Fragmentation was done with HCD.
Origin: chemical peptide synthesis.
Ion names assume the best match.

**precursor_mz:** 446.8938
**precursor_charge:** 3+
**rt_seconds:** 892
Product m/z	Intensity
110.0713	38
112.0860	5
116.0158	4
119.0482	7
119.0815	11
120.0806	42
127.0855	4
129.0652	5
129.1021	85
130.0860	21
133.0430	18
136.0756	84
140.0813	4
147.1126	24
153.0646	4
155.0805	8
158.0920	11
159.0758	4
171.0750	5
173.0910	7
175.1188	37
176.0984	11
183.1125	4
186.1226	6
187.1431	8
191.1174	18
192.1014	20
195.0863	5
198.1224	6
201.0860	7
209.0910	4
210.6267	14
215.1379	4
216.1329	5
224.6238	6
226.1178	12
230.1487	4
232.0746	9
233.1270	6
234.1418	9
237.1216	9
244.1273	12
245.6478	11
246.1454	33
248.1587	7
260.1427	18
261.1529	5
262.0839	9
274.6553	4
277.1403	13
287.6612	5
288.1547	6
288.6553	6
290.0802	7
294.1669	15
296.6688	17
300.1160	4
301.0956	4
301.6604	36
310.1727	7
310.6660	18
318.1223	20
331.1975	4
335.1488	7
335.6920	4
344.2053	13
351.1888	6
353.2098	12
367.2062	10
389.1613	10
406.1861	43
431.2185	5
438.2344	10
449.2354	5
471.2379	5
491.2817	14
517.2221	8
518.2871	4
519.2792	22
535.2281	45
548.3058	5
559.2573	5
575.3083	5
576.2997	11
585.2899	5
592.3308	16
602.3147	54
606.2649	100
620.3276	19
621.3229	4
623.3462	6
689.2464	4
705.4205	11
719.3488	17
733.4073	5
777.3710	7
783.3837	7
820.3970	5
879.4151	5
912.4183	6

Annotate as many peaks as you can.
175.1188	y1 +R
335.1488	y2 +C(cam)
406.1861	y3 +A
535.2281	y4 +E
606.2649	y5 +A
719.3488	y6 +L
820.3970	y7 +T
294.1669	b2 +HR
351.1888	b3 +G
176.0984	b3++
224.6238	b4++ +P
519.2792	b5 +A
260.1427	b5++
620.3276	b6 +T
310.6660	b6++
733.4073	b7 +L
367.2062	b7++
158.0920	y1-NH3
318.1223	y2-NH3
389.1613	y3-NH3
195.0863	y3-NH3++
517.2221	y4-H2O
277.1403	b2-NH3
431.2185	b4-NH3
602.3147	b6-H2O
301.6604	b6-H2O++
491.2817	a5
592.3308	a6
127.0855	int GP-CO
155.0805	int GP
173.0910	int AT
187.1431	int TL-CO
201.0860	int AE
215.1379	int TL
226.1178	int GPA
232.0746	int AC(cam)
110.0713	imm. H
112.0860	imm. R-NH3
133.0430	imm. C(cam)

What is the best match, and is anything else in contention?
HRGPATLAEAC(cam)R (confidence 0.99)

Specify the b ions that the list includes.
b2, b3, b4, b5, b6 and b7.